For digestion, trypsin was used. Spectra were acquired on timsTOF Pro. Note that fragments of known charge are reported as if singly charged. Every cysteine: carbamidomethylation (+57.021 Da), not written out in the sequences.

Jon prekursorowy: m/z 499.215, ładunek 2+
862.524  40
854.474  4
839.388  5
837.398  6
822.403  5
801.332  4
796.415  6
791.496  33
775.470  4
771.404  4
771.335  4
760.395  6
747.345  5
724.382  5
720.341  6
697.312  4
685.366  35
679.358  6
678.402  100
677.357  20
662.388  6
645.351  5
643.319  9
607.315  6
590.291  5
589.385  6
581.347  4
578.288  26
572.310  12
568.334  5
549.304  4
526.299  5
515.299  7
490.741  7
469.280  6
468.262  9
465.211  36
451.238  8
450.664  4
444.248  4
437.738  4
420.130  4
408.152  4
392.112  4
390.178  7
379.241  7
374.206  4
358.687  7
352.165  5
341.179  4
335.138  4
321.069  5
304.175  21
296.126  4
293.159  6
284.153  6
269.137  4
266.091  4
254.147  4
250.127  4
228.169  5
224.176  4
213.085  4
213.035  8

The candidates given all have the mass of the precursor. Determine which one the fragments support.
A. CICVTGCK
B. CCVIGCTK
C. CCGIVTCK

Option B: CCVIGCTK.

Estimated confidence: highly likely
Assigned peaks: b(2) at 321.069, y(3)-H2O at 390.178, b(3) at 420.130, y(4) at 465.211, y(5) at 578.288, y(6) at 677.357, y(7) at 837.398